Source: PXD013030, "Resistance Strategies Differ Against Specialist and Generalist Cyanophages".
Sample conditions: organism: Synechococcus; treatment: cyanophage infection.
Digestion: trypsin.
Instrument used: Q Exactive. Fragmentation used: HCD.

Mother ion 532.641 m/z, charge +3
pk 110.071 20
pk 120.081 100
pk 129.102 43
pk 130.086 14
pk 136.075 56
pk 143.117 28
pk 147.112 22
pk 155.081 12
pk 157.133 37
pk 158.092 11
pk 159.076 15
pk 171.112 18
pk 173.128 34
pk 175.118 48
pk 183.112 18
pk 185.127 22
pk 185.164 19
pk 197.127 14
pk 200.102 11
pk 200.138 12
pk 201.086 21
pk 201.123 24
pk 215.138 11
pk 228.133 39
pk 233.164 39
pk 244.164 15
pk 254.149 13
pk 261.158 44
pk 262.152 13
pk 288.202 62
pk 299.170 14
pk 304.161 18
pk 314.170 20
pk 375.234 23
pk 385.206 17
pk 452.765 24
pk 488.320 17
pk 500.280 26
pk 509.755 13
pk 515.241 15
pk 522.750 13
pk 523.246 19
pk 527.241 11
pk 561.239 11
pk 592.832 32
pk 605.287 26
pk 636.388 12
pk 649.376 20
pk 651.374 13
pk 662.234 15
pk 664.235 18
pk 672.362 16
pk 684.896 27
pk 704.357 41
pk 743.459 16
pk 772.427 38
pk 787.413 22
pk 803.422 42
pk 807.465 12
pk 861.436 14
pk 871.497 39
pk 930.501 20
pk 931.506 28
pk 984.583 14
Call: AGVALAEIVSK(cam)PDLR (0.75)
Annotated peaks:
pk 110.071 20 [unknown]
pk 120.081 100 [unknown]
pk 129.102 43 [unknown]
pk 130.086 14 [unknown]
pk 136.075 56 [unknown]
pk 143.117 28 [unknown]
pk 147.112 22 [unknown]
pk 155.081 12 [unknown]
pk 157.133 37 [unknown]
pk 158.092 11 [y1-NH3+]
pk 159.076 15 [unknown]
pk 171.112 18 [unknown]
pk 173.128 34 [unknown]
pk 175.118 48 [y1+]
pk 183.112 18 [unknown]
pk 185.127 22 [unknown]
pk 185.164 19 [unknown]
pk 197.127 14 [unknown]
pk 200.102 11 [unknown]
pk 200.138 12 [a3+]
pk 201.086 21 [unknown]
pk 201.123 24 [unknown]
pk 215.138 11 [unknown]
pk 228.133 39 [b3+]
pk 233.164 39 [unknown]
pk 244.164 15 [unknown]
pk 254.149 13 [unknown]
pk 261.158 44 [unknown]
pk 262.152 13 [unknown]
pk 288.202 62 [y2+]
pk 299.170 14 [b4+]
pk 304.161 18 [unknown]
pk 314.170 20 [internal-LAE]
pk 375.234 23 [unknown]
pk 385.206 17 [internal-ALAE]
pk 452.765 24 [unknown]
pk 488.320 17 [unknown]
pk 500.280 26 [y4+]
pk 509.755 13 [unknown]
pk 515.241 15 [unknown]
pk 522.750 13 [unknown]
pk 523.246 19 [unknown]
pk 527.241 11 [unknown]
pk 561.239 11 [unknown]
pk 592.832 32 [y10++]
pk 605.287 26 [unknown]
pk 636.388 12 [unknown]
pk 649.376 20 [y11++]
pk 651.374 13 [unknown]
pk 662.234 15 [unknown]
pk 664.235 18 [unknown]
pk 672.362 16 [unknown]
pk 684.896 27 [y12++]
pk 704.357 41 [unknown]
pk 743.459 16 [unknown]
pk 772.427 38 [y6+]
pk 787.413 22 [unknown]
pk 803.422 42 [unknown]
pk 807.465 12 [unknown]
pk 861.436 14 [unknown]
pk 871.497 39 [y7+]
pk 930.501 20 [unknown]
pk 931.506 28 [unknown]
pk 984.583 14 [y8+]